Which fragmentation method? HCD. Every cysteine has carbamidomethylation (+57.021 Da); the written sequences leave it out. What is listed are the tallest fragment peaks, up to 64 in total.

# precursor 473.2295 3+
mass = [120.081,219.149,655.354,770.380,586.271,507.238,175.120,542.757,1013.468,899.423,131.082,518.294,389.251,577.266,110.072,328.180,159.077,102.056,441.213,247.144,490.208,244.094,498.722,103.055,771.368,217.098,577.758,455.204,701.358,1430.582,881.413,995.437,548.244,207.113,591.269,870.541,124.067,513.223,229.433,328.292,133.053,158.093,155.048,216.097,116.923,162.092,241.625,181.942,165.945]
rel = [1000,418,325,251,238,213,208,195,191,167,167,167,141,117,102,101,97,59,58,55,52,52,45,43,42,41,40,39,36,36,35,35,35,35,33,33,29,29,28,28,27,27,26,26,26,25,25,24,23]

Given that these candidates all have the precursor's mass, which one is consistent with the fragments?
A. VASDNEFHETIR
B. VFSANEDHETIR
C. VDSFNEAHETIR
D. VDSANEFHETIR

Answer: B, VFSANEDHETIR. Matched fragment ions of the b and y series: 5 for A, 12 for B, 5 for C and 5 for D.

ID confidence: confident
Ions assigned: [(120.08, "F immonium"), (219.15, "a2"), (655.35, "y5"), (770.38, "y6"), (586.27, "y10++"), (507.24, "y8++"), (175.12, "y1"), (542.76, "y9++"), (1013.47, "y8"), (899.42, "y7"), (131.08, "int. SA-CO"), (518.29, "y4"), (389.25, "y3"), (577.27, "y10-H2O++"), (110.07, "H immonium"), (328.18, "y5++"), (159.08, "int. SA"), (102.06, "E immonium"), (441.21, "y7-H2O++"), (247.14, "b2"), (244.09, "int. NE"), (498.72, "y8-NH3++"), (577.76, "y10-NH3++"), (881.41, "y7-H2O"), (158.09, "y1-NH3"), (216.10, "int. NE-CO")]